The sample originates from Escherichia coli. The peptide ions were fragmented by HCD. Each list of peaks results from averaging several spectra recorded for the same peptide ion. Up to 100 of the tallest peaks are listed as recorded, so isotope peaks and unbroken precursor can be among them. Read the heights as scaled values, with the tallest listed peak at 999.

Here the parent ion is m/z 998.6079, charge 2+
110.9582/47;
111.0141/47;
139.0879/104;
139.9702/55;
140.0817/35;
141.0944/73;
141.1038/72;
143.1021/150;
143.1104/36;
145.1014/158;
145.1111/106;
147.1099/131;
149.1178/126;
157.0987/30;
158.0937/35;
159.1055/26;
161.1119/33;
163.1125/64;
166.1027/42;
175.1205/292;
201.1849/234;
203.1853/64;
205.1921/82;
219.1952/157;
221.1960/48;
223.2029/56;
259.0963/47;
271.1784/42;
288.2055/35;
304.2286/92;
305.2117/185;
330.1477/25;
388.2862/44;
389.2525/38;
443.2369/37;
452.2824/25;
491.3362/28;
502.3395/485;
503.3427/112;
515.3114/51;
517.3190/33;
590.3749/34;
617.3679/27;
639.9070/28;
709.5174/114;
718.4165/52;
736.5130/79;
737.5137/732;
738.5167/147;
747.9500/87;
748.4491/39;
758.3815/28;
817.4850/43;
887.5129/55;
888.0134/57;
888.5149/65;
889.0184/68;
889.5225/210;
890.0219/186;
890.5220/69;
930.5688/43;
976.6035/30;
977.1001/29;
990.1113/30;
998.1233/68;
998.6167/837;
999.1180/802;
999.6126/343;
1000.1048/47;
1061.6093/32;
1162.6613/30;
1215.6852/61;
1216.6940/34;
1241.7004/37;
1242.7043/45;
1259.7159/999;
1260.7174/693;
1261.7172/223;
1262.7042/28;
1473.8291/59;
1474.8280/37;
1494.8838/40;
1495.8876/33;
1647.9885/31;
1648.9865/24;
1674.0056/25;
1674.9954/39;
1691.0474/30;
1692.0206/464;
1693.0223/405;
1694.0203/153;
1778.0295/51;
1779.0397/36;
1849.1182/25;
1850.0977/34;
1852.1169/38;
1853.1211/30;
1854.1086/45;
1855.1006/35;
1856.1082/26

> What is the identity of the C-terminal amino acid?
R, arginine.

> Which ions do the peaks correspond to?
1259.7159 [y11] | 998.6167 [precursor++] | 999.1180 [precursor++ iso1] | 737.5137 [b1] | 1260.7174 [y11 iso1] | 502.3395 [y4] | 1692.0206 [b10-NH3] | 1693.0223 [b10-NH3 iso1] | 999.6126 [precursor++ iso2] | 175.1205 [y1] | 1261.7172 [y11 iso2] | 305.2117 [tag ion] | 1694.0203 [b10-NH3 iso2] | 738.5167 [b1 iso1] | 709.5174 [a1] | 503.3427 [y4 iso1] | 747.9500 [b8++] | 718.4165 [y6] | 1000.1048 [precursor++ iso3] | 1242.7043 [y11-H2O iso1] | 930.5688 [y8] | 817.4850 [y7] | 271.1784 [y2-NH3] | 1494.8838 [b8] | 748.4491 [b8++ iso1] | 389.2525 [y3] | 1241.7004 [y11-H2O] | 443.2369 [int PTML] | 288.2055 [y2] | 158.0937 [y1-NH3] | 1495.8876 [b8 iso1] | 1061.6093 [y9] | 1162.6613 [y10] | 639.9070 [b6++] | 1262.7042 [y11 iso3] | 617.3679 [y5] | 330.1477 [int PTM]

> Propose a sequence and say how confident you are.
(+304.21)-K(+304.21)PTMLVTDLTLR (very high)

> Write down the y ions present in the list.
y1, y2, y3, y4, y5, y6, y7, y8, y9, y10 and y11.

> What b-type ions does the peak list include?
b1, b6 and b8.